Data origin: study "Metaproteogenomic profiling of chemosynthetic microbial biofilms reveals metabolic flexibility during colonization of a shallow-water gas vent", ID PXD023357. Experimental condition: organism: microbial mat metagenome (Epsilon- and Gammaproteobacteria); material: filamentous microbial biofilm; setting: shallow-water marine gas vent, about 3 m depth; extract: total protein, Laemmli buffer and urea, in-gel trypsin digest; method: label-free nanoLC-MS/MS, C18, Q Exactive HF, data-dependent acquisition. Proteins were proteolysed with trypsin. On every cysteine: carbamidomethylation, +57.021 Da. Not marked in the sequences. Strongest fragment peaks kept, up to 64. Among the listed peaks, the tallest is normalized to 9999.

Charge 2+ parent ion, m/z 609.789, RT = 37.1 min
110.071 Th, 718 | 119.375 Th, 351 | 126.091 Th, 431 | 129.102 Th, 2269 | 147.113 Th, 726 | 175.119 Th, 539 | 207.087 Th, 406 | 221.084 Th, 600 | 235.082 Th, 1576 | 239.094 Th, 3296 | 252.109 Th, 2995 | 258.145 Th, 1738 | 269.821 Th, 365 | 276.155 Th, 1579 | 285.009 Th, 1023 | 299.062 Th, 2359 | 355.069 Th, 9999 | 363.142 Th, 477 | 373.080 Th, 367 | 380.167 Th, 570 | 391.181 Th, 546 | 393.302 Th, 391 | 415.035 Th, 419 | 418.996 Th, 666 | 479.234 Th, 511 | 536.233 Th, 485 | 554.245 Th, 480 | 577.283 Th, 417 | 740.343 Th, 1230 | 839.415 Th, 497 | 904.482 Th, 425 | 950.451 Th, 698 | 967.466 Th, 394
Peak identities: {"y1 +K": 147.113, "y2 +E": 276.155, "y3 +D": 391.181, "y4 +Y": 554.245, "y6 +SV": 740.343, "y7 +V": 839.415, "y8 +Q": 967.466, "b2 +NH": 252.109, "b3 +Q": 380.167, "b4 +V": 479.234, "y1-H2O": 129.102, "y2-H2O": 258.145, "y4-H2O": 536.233, "y8-NH3": 950.451, "b2-NH3": 235.082, "b3-NH3": 363.142, "Imm-H": 110.071}
Likeliest peptide: NHQVSVYDEK [99%]
Mods: none; Molecular formula: C52H79N15O19; Cleavages seen: 7 of 9; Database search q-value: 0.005; Observed mass: 1217.563 Da; Order taken from the database: N1-H2, S5-V6